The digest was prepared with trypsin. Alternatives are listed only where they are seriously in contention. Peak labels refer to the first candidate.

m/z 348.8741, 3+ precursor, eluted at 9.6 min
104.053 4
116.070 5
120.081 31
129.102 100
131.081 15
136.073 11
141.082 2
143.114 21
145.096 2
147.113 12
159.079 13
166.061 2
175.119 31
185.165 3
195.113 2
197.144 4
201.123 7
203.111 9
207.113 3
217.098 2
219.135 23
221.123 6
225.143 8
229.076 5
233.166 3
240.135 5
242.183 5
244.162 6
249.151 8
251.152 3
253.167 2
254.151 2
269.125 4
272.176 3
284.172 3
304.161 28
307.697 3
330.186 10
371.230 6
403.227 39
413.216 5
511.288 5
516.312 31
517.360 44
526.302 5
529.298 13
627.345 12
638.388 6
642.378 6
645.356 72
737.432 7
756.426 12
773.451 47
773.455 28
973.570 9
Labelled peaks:
- y1, 175.119
- y2, 304.161
- y3, 403.227
- y4, 516.312
- y5, 645.356
- y6, 773.451
- y8, 973.570
- b2, 159.079
- b5, 529.298
- b6, 642.378
- b7²⁺, 371.230
- y5-H2O, 627.345
- y6-NH3, 756.426
- b3-H2O, 254.151
- b5-H2O, 511.288
- a2, 131.081
- a3, 244.162
- int(SI), 201.123
Interpretation: ASIKEIVER
Confidence in the match: 99%
Lower-ranked matches: none close
Modified residues: none
Molecular formula: C45H81N13O15
Error: +2.8 ppm
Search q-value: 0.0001